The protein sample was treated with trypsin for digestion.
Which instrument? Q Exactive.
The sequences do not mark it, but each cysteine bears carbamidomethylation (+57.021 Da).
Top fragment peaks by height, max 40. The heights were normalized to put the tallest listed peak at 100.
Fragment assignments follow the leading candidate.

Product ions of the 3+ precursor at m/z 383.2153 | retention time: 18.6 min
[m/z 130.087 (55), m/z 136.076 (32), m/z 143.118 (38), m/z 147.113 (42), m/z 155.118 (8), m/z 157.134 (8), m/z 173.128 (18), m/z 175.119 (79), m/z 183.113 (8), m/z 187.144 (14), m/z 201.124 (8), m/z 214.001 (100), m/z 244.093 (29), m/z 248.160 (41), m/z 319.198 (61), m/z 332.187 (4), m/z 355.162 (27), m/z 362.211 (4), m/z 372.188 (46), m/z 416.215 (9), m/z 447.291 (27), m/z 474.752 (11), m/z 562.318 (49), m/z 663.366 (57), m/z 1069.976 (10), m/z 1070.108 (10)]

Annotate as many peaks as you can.
147.113 → y1
248.160 → y2
319.198 → y3
447.291 → y4
562.318 → y5
663.366 → y6
332.187 → y6^2
474.752 → y9^2
372.188 → b4
130.087 → y1-NH3
183.113 → b2-NH3
355.162 → b4-NH3
244.093 → internal AGD
416.215 → internal TN(deam)KA

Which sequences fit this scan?
KAGDITN(deam)KATK [99%]

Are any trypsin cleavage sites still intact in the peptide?
2, on the C-terminal side of K1 and K8.

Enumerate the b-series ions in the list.
b4.

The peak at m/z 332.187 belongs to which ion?
The peak at m/z 332.187 is the ion y6^2, which here means the last 6 residues (TNKATK), charge 2+.

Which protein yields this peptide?
Integrin-binding sialoprotein (IBSP, P21815), residues 135 to 145.